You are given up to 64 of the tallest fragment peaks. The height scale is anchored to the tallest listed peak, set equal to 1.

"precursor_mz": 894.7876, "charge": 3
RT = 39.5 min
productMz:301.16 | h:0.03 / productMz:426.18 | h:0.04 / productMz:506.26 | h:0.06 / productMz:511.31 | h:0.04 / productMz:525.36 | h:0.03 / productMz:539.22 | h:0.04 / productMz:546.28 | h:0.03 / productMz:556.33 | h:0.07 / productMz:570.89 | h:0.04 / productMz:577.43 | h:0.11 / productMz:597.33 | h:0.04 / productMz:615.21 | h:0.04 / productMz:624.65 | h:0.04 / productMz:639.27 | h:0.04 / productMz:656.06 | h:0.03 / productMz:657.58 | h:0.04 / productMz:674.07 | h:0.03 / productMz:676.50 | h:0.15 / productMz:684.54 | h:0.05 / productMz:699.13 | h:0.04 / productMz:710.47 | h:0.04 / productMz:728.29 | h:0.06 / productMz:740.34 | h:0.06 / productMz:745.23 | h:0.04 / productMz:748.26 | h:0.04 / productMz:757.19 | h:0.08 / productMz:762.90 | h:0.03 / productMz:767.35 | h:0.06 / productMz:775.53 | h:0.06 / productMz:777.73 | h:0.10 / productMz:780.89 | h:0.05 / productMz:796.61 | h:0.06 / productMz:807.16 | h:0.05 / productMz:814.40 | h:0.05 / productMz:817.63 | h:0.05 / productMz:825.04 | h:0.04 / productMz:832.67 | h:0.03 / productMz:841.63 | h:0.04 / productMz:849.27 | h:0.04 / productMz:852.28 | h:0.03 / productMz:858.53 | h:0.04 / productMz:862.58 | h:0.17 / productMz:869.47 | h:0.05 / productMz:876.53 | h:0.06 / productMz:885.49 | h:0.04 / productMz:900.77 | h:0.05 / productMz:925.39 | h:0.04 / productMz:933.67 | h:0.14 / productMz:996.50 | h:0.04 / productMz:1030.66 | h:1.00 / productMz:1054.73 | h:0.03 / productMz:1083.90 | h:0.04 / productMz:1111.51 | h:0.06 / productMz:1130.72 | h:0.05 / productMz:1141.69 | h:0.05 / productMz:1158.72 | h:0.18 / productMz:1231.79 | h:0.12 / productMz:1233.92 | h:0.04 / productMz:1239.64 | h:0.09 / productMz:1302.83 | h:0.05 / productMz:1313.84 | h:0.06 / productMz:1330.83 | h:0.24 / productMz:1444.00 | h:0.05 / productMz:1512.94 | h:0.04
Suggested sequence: IEGANATAGPNDQLD(cam)QPASVVAFLAR
Probability correct: 90%
Other candidates: none
Modifications: carbamidomethylation on D15 | Theoretical neutral mass: 2681.3409 Da | Intensity explained: 55% | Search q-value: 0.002
Peaks accounted for: b6 = 556.33, y5 = 577.43, y6 = 676.50, b8-H2O = 710.47, b15++ = 762.90, y7 = 775.53, y14-H2O++ = 777.73, y8 = 862.58, y9 = 933.67, b11 = 996.50, y10 = 1030.66, b12 = 1111.51, y11-NH3 = 1141.69, y11 = 1158.72, b13 = 1239.64, y12 = 1330.83, y13 = 1444.00

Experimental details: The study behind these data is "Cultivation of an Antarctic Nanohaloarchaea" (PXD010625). Recorded for this sample: run type: fraction series; organism: Candidatus Nanohaloarchaeum antarcticus with Halorubrum lacusprofundi (enrichment co-culture); material: cells (whole cell protein extract); extract: SDS-PAGE gel slice, in-gel trypsin digest; fraction: gel slice 175-315 kDa. Proteins were digested with trypsin. Source instrument: Orbitrap Fusion Lumos. Fragment m/z values are accurate only to about 0.5.